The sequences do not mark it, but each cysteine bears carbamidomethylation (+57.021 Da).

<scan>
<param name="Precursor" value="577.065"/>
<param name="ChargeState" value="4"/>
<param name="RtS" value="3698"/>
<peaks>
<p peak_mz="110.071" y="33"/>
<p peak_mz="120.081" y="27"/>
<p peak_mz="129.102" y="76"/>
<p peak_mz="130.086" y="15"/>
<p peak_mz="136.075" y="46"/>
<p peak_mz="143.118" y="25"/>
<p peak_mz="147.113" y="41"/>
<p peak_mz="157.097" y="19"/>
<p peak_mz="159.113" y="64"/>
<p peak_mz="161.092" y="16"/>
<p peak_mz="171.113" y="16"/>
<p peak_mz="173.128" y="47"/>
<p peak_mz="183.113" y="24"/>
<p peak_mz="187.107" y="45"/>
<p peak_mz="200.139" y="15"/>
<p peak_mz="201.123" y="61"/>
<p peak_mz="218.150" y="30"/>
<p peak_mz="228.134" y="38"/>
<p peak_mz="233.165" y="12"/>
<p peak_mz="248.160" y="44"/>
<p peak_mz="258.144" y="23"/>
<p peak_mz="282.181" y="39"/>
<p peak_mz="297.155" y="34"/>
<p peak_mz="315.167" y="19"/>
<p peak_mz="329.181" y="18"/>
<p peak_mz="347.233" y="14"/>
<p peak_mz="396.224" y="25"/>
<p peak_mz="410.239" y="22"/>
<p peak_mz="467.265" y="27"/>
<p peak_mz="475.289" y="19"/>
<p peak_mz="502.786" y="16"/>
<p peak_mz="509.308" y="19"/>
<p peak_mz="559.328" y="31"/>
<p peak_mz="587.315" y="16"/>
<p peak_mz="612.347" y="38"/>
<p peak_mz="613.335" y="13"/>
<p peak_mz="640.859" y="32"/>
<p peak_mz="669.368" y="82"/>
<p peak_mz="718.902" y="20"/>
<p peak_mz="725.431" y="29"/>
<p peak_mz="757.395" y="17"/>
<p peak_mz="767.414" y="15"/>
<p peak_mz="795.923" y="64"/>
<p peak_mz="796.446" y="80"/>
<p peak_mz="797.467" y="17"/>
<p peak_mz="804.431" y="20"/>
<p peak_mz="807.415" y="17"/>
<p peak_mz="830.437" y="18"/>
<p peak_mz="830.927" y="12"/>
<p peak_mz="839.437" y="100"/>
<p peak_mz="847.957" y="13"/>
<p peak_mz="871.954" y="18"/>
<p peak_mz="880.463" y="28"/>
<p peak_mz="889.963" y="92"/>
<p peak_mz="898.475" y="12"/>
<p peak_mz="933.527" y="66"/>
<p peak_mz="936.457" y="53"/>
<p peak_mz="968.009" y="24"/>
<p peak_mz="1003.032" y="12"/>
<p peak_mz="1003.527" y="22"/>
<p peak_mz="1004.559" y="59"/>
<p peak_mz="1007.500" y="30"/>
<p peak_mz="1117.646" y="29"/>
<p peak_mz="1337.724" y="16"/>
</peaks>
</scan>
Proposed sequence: no peptide assigned

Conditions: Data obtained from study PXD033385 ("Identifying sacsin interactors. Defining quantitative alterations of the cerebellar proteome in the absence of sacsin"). Species listed for the study: Homo sapiens and Mus musculus. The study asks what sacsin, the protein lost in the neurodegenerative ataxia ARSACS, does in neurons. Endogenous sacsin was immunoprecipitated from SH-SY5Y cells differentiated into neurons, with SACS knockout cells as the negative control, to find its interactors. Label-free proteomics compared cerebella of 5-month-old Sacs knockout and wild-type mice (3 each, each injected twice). Sample conditions: strain: C57BL/6; material: cerebellum; genotype: wild type; extract: whole tissue lysate (8 M urea); method: Orbitrap Exploris 480. The digestion used trypsin. Peptides were fragmented with HCD.